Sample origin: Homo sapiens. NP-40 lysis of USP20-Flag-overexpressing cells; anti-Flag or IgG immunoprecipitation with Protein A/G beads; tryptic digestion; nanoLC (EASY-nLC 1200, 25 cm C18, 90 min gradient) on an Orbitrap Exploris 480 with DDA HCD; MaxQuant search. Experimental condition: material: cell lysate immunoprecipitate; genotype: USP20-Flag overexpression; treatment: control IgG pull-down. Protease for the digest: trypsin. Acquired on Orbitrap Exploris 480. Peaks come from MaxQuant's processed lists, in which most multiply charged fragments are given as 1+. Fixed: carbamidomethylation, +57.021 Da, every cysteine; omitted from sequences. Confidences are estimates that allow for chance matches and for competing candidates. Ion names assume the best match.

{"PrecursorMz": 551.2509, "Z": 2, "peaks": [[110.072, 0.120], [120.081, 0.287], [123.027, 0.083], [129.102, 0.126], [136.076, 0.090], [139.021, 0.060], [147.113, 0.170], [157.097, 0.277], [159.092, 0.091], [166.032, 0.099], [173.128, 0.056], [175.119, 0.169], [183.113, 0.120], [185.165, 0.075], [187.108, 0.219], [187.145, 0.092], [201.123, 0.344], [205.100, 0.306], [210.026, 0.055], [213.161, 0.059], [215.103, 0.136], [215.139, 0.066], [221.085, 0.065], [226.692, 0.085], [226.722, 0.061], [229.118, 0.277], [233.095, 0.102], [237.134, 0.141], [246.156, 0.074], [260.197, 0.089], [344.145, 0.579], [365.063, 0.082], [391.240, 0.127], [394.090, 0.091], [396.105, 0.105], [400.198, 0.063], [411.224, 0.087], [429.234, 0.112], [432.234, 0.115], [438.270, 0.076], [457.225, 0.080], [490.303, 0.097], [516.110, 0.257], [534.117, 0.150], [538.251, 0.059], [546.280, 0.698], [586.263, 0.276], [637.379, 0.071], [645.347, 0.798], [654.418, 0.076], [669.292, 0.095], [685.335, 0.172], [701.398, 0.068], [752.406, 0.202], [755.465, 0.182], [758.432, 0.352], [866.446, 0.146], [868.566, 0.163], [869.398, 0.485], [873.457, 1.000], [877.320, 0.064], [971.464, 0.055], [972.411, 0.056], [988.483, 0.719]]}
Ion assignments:
| m/z | ion |
|---|---|
| 120.08 | imm. F |
| 129.10 | y1-H2O |
| 147.11 | y1 |
| 205.10 | a2 |
| 233.10 | b2 |
| 538.25 | y4 |
| 669.29 | y5 |
Candidate: TMSIMDFEK
P(correct): 90%
Mods: none; Molecular formula: C47H76N10O16S2; Calculated monoisotopic mass: 1100.4882 Da; Error: -0.9 ppm; From protein: Putative ATP-dependent RNA helicase DHX57 (DHX57, Q6P158); Location: 817-825; Observed mass: 1100.487 Da; Stretches of unproven order: T1-M2, S3-I4, D6-E8